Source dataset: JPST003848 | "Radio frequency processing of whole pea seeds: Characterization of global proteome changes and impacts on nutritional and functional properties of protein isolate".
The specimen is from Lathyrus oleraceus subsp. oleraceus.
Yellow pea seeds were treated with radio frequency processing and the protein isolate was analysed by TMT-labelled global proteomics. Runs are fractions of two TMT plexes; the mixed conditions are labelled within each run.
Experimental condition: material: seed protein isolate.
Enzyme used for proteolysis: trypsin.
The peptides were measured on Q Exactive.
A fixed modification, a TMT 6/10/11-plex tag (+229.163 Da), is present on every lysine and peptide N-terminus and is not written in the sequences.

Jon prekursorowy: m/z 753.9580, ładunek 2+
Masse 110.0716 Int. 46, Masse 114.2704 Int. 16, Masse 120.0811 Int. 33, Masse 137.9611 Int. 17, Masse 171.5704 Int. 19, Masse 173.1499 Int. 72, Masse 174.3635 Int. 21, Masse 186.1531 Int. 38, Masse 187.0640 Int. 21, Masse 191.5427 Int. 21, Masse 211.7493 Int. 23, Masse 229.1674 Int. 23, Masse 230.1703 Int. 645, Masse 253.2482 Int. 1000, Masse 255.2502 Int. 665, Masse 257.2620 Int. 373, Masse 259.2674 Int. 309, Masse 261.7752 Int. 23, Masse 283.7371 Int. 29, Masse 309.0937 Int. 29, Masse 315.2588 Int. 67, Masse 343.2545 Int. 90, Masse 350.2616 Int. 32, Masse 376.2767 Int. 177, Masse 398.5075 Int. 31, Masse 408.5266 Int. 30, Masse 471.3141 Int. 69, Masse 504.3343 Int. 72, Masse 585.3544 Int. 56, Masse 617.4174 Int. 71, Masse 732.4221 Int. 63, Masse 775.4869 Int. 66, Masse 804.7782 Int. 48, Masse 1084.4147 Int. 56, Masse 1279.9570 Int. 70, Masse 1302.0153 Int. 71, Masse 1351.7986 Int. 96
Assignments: 376.2767 -> y1 +K, 504.3343 -> y2 +Q, 617.4174 -> y3 +L, 775.4869 -> y5 +GT, 343.2545 -> b1 +L, 471.3141 -> b2 +Q, 585.3544 -> b3 +N, 732.4221 -> b4 +F, 315.2588 -> a1, 120.0811 -> imm(F), 230.1703 -> cleaved tag
Rank 1: LQNFGTLQK
P(correct): 99%
Elemental formula: C63[13C]8H117N15[15N]2O18 | Calculated mass: 1505.8972 Da | Precursor error: +2.8 ppm | Backbone bonds with an ion: 7 of 8 | Protein match: Acyl-CoA-binding domain-containing protein 4 (KIW84_030525, A0A9D4XQN8) | Protein's organism: Pisum sativum